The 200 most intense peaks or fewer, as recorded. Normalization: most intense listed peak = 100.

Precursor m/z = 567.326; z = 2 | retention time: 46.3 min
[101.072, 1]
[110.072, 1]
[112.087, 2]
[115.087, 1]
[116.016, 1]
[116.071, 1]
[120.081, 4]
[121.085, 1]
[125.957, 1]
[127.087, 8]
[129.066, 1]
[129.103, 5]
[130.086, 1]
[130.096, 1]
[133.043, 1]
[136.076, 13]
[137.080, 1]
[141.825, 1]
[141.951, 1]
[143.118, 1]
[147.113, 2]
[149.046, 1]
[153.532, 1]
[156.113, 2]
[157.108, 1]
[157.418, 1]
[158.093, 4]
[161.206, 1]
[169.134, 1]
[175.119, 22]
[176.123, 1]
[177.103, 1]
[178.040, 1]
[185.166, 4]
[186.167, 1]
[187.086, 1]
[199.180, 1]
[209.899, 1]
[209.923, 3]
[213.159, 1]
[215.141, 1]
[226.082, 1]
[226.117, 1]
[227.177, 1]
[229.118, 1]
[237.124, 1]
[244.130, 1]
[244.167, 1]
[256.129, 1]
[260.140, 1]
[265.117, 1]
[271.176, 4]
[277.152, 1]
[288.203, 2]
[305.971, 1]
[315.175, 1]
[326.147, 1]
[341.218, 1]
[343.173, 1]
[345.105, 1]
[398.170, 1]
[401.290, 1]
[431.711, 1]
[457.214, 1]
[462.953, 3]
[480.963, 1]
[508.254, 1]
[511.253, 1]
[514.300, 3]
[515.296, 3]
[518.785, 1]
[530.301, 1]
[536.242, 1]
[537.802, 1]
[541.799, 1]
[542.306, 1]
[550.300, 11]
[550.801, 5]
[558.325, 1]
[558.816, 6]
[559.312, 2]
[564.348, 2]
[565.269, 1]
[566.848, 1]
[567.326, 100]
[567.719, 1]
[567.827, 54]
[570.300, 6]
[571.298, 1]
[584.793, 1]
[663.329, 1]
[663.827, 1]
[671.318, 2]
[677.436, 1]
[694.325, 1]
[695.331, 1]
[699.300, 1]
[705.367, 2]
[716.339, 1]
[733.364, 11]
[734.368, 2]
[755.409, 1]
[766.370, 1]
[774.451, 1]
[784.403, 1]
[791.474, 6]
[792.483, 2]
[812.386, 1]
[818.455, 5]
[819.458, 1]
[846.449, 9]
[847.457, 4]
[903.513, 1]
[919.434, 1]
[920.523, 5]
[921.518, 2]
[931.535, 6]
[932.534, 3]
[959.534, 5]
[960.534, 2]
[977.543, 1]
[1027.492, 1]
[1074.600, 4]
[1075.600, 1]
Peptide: RE[Carbamidomethyl]NLYILR
Match confidence: tentative
Competing matches: [Carbamidomethyl]-RENLYILR (doubtful)
Annotated peaks (best match): 112.09 is R-17 immonium; 136.08 is Y immonium; 137.08 is Y immonium 13C; 157.11 is y1-18; 158.09 is y1-17; 175.12 is y1; 176.12 is y1 13C; 199.18 is internal IL-28; 227.18 is internal IL; 271.18 is y2-17; 288.20 is y2; 315.18 is a2; 326.15 is b2-17; 343.17 is b2; 401.29 is y3; 457.21 is b3; 542.31 is a4; 558.33 is parent-18(2+); 558.82 is parent-17(2+); 559.31 is parent-17(2+) 13C; 564.35 is y4; 567.33 is parent(2+); 567.83 is parent(2+) 13C; 570.30 is b4; 571.30 is b4 13C; 677.44 is y5; 705.37 is a5; 716.34 is b5-17; 733.36 is b5; 734.37 is b5 13C; 774.45 is y6-17; 791.47 is y6; 792.48 is y6 13C; 818.46 is a6; 819.46 is a6 13C; 846.45 is b6; 847.46 is b6 13C; 931.54 is a7; 932.53 is a7 13C; 959.53 is b7; 960.53 is b7 13C; 977.54 is y7

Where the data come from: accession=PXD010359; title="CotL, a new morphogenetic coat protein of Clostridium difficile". Species of origin: Clostridioides difficile 630. Experimental condition: strain: 630; material: spores; extract: total spore proteins, urea 8 M. The peptides result from digestion with trypsin. Spectra were acquired by HCD fragmentation; the instrument was Q Exactive HF.